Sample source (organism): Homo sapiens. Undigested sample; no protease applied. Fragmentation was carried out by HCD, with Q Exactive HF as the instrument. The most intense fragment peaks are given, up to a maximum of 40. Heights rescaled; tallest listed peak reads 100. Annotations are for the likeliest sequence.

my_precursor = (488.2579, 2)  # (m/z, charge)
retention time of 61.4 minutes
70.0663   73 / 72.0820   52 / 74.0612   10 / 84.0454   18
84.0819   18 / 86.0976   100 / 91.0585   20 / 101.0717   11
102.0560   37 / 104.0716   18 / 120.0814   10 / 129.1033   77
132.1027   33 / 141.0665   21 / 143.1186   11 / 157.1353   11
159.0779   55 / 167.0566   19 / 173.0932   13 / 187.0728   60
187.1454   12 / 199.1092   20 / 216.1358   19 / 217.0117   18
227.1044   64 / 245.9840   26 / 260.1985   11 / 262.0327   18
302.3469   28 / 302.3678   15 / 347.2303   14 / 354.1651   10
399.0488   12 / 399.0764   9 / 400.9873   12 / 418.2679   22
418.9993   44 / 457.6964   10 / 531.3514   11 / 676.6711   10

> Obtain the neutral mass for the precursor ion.
974.501 Da, calculated as (m/z − 1.00728) × 2.

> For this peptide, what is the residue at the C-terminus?
That is leucine or isoleucine (L/I).

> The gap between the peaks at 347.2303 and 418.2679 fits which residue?
Here the gap is 71.0376, a match for alanine (A) with its residue mass of 71.0371.

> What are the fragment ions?
y1 +L	132.1027
y2 +K	260.1985
y3 +S	347.2303
y4 +A	418.2679
y5 +L	531.3514
b2 +GE	187.0728
a2	159.0779
immonium E-H2O	84.0454
immonium K-NH3	84.0819
immonium L/I	86.0976
immonium E	102.0560

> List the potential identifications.
GEEELASKL 0.99

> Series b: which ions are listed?
b2.

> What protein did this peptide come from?
Serine/threonine-protein phosphatase PGAM5, mitochondrial (PGAM5, Q96HS1), residues 81 to 89.

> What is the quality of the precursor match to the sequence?
A theoretical m/z of 488.2533 puts the error at +9.4 ppm.